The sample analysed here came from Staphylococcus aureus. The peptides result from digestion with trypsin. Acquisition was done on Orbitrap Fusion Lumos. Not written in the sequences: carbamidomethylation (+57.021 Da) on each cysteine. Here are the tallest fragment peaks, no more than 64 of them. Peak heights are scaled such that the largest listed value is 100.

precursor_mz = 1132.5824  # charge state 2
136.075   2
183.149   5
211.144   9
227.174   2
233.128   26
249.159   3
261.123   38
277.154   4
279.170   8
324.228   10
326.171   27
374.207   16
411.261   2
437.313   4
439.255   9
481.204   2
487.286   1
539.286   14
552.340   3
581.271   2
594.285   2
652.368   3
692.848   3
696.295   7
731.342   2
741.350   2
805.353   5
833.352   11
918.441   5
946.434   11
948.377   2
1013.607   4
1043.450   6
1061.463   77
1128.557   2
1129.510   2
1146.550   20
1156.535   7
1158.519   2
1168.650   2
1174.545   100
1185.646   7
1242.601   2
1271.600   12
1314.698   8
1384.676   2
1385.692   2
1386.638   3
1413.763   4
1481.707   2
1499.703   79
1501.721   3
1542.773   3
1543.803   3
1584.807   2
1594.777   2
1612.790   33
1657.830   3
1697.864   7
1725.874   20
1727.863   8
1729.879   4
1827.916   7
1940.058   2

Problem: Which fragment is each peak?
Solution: 136.08: immonium Y; 183.15: int. IP-CO; 211.14: int. IP; 227.17: int. LL; 233.13: int. PY-CO; 249.16: int. YL-CO; 261.12: int. PY; 277.15: int. YL; 279.17: y2; 324.23: int. IPI; 326.17: int. DIP; 374.21: int. LPY; 439.26: int. LDIP; 481.20: int. DHLD; 539.29: y4; 552.34: int. PIDLL; 581.27: b5; 652.37: y5; 692.85: b12²⁺; 696.30: b6; 741.35: b13-H2O²⁺; 805.35: a7; 833.35: b7; 918.44: a8; 946.43: b8; 1043.45: b9-H2O; 1061.46: b9; 1146.55: a10; 1156.54: b10-H2O; 1174.55: b10; 1271.60: b11; 1384.68: b12; 1481.71: b13-H2O; 1499.70: b13; 1584.81: a14; 1594.78: b14-H2O; 1612.79: b14; 1725.87: b15

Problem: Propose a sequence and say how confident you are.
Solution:
- LSNEHDHLDIPIDLLPYLF | 0.99

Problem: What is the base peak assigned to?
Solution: The m/z 1174.545 peak is b10, meaning the first 10 residues (LSNEHDHLDI), charge 1+.